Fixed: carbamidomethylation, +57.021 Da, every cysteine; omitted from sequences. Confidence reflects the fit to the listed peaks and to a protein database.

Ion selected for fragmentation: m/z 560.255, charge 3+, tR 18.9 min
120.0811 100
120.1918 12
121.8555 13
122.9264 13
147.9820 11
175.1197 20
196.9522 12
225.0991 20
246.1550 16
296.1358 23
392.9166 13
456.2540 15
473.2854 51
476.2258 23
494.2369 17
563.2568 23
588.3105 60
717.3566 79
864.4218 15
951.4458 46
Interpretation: HSAPTSM[Oxidation]SFEDQVAR, 0.99
PTMs: oxidation on M7
Calculated monoisotopic mass: 1677.7417 Da
Intensity explained: 87%
Protein: Coatomer subunit alpha (SMACR_03535, A0A8S8ZZB5)
Protein's organism: Sordaria macrospora
Observed mass: 1677.743 Da
Residues whose order the peaks leave open: H1-S2, P4-T5, S6-M7, Q12-V13
Interpreted peaks: 120.0811: Imm-F, 717.3566: y6, 588.3105: y5, 473.2854: y4, 951.4458: y8, 563.2568: b6-H2O, 296.1358: b3, 476.2258: y8^2, 175.1197: y1, 225.0991: b2, 494.2369: b5, 246.1550: y2, 864.4218: y7, 456.2540: y4-NH3

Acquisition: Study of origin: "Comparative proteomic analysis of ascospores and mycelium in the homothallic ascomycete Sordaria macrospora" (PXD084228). The specimen is from Sordaria macrospora. The sample: genotype: wild type; medium: SWG medium. Cleaved with trypsin. Instrument: Q Exactive HF; fragmentation: HCD.